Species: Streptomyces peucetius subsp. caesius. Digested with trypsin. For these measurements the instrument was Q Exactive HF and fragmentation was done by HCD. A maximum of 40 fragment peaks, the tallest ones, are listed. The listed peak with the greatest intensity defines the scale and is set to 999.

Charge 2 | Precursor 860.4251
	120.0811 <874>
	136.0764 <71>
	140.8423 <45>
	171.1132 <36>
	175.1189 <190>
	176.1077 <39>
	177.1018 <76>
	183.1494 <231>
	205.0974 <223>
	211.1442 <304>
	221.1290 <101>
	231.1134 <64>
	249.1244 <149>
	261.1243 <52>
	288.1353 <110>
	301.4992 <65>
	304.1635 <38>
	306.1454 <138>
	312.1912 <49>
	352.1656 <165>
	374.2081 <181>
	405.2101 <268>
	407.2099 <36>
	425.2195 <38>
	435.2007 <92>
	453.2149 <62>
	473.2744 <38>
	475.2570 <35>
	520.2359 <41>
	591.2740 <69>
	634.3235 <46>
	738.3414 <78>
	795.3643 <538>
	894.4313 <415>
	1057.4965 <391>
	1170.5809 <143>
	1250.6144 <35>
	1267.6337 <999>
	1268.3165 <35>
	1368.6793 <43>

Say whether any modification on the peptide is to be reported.
No.

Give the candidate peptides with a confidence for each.
FGFTPLYVGFADTER
Match confidence: firm, 99%
Other candidates: none

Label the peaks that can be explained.
* 175.1189 = y1+
* 304.1635 = y2+
* 405.2101 = y3+
* 520.2359 = y4+
* 591.2740 = y5+
* 738.3414 = y6+
* 795.3643 = y7+
* 894.4313 = y8+
* 1057.4965 = y9+
* 1170.5809 = y10+
* 1267.6337 = y11+
* 634.3235 = y11++
* 1368.6793 = y12+
* 205.0974 = b2+
* 352.1656 = b3+
* 453.2149 = b4+
* 1250.6144 = y11-NH3+
* 435.2007 = b4-H2O+
* 177.1018 = a2+
* 425.2195 = a4+
* 183.1494 = int PL-CO
* 211.1442 = int PL
* 221.1290 = int FT-CO
* 231.1134 = int FT-H2O
* 249.1244 = int FT
* 288.1353 = int GFT-H2O
* 306.1454 = int GFT
* 312.1912 = int TPL
* 374.2081 = int PLY
* 473.2744 = int PLYV
* 475.2570 = int TPLY
* 120.0811 = imm(F)
* 136.0764 = imm(Y)